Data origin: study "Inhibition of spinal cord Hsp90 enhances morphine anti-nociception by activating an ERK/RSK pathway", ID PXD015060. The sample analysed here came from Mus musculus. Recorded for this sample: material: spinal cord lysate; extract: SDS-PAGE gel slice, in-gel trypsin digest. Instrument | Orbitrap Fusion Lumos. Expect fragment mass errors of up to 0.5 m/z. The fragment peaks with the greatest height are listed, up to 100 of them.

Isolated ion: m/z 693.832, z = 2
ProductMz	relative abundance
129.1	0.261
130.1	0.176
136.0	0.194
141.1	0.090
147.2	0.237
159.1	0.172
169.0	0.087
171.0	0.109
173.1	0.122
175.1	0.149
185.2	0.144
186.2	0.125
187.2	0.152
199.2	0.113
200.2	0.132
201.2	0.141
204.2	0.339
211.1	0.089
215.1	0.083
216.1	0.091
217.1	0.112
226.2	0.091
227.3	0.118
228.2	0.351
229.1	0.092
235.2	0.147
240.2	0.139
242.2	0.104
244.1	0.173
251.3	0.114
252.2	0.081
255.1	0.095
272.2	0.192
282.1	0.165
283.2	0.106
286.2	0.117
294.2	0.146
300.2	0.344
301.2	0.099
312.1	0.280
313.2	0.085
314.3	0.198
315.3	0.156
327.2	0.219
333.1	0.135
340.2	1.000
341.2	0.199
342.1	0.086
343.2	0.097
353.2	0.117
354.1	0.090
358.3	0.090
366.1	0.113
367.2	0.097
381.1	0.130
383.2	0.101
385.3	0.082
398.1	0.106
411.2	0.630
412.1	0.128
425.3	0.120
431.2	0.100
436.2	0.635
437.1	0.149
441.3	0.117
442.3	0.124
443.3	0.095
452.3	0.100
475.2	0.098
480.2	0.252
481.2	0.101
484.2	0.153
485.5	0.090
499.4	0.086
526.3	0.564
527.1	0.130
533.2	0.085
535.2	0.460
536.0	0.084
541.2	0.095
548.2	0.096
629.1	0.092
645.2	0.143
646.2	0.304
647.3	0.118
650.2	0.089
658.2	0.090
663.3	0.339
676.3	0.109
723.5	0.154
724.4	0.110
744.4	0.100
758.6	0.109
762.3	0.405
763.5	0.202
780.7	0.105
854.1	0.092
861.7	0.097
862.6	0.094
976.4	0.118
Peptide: [-17.0265]-QDLADVVQVCEGK 0.99
Modifications: cyclisation to pyroglutamate on the N-terminus
Elemental formula: C58H95N15O22S
Monoisotopic mass: 1385.6497 Da
Bonds covered: 10 of 12
Protein's organism: Mus musculus
Stretches of unproven order: Q1-L3
Peak annotations:
b3	340.2
y4	436.2
b4	411.2
b5	526.3
y5	535.2
y7	762.3
y2	204.2
y6	663.3
a3	312.1
y1-H2O	129.1
y1	147.2
y7 M+1	763.5
y2-NH3	187.2
y4 M+1	437.1
y3	333.1
b5 M+1	527.1
b4 M+1	412.1
y9	976.4
a2	199.2
a4	383.2
y7-H2O	744.4
y5 M+1	536.0